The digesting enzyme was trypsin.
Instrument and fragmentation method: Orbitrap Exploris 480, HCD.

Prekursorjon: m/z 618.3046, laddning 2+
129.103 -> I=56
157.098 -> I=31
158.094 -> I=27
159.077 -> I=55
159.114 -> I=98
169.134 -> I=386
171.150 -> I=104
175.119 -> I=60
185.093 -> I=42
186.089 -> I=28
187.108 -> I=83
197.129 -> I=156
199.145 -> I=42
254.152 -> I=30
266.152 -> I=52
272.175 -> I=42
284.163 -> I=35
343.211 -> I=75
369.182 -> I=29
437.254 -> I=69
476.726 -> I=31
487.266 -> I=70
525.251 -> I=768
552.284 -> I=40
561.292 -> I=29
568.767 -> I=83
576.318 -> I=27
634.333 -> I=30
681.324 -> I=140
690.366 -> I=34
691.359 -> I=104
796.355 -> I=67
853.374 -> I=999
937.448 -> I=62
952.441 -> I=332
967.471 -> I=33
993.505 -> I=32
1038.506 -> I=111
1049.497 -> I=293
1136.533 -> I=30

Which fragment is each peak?
129.103: internal VG-CO, 157.098: internal VG, 158.094: y1-NH3, 159.114: a2, 169.134: internal PV-CO, 175.119: y1, 185.093: internal SP, 187.108: b2, 197.129: internal PV, 254.152: internal PVG, 266.152: b3-H2O, 284.163: b3, 369.182: internal PVGD, 437.254: y3, 476.726: y8++, 525.251: y9++, 552.284: y4, 568.767: y10++, 681.324: y5, 796.355: y6, 853.374: y7, 952.441: y8, 1049.497: y9, 1136.533: y10

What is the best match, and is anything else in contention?
VSPVGDEDVYR
ID confidence: near certain, 99%
Another precursor seems to contribute: VVANYNAMGVAK [z=2] - 199.145: b2, 576.318: y6, 690.366: y7, 967.471: y9, 1038.506: y10